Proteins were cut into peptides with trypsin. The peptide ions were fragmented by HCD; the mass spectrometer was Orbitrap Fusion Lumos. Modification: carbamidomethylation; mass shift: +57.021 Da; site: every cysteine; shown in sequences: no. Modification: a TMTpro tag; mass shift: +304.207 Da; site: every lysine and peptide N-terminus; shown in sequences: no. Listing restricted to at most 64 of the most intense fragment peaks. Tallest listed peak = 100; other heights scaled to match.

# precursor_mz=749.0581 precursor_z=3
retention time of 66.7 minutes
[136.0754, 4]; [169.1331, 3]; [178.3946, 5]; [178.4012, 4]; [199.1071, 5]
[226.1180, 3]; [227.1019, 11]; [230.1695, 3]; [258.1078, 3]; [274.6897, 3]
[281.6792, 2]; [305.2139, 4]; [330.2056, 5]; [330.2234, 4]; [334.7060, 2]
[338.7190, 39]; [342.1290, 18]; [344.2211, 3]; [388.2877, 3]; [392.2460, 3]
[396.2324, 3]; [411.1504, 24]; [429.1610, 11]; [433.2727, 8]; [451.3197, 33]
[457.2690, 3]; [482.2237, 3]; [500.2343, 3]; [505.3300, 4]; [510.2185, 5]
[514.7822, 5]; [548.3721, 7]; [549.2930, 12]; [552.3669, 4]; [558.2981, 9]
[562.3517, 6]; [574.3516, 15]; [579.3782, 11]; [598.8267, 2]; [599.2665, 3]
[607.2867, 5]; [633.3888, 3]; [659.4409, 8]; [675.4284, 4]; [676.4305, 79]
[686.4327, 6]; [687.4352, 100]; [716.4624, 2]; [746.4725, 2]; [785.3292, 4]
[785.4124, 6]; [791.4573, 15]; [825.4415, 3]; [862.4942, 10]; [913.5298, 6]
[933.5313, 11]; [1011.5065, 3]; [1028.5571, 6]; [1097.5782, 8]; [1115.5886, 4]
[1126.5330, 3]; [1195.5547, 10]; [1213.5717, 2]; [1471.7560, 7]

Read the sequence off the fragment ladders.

The precursor sits at m/z 749.0581 with charge 3+, so the neutral mass is 2244.152 Da.

y ions, from the C-terminus, starting at water plus a proton (19.018):
y1 451.3197: +432.3019 = K(+304.21)
y2 579.3782: +128.0585 = Q
y3 676.4305: +97.0523 = P
y4 791.4573: +115.0268 = D
y5 862.4942: +71.0369 = A
y6 933.5313: +71.0371 = A
Subtracting the last y ion from MH+: 1311.63 = a stretch that the mass alone does not identify

The b series goes from the N-terminus, and its starting value is a proton (1.007):
b1 392.2460: +391.2387 = S with the terminal +304.21
b2 505.3300: +113.0840 = L/I
b 785.4124: +280.0824 = a stretch that the mass alone does not identify
b 1011.5065: +226.0941 = a gap (could be E + P, in either order)
b 1126.5330: +115.0265 = D
b 1213.5717: +87.0387 = S

Given the precursor mass, the b ion at 1213.5717 and the y ion at 933.5313 break bonds that are 99.06 apart: V

So far the sequence reads SL[gap 280.0824][gap 226.0941]DSVAADPQK, with masses in place of the unread parts. Read L as L or I.

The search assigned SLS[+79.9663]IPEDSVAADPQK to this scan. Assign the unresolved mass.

S[+79.9663]I accounts for the 280.0824 gap (calc. 280.082).
PE accounts for the 226.0941 gap (calc. 226.095).
Its calculated mass is 2244.154 Da, and the precursor gives 2244.152.

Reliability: 0.99
What each peak is:
199.1071 internal PE-CO
226.1180 internal PQ
227.1019 internal PE
258.1078 internal AAD
281.6792 y2-NH3²⁺
305.2139 cleaved tag
330.2056 y3-NH3²⁺
338.7190 y3²⁺
342.1290 internal PED
392.2460 b1
396.2324 y4²⁺
429.1610 internal PEDS
451.3197 y1
505.3300 b2
562.3517 y2-NH3
574.3516 b3-H3PO4
579.3782 y2
599.2665 internal PEDSVA
676.4305 y3
687.4352 b4-H3PO4
785.4124 b4
791.4573 y4
862.4942 y5
913.5298 b6-H3PO4
933.5313 y6
1011.5065 b6
1028.5571 b7-H3PO4
1115.5886 b8-H3PO4
1126.5330 b7
1195.5547 b8-H2O
1213.5717 b8
1471.7560 b12-H3PO4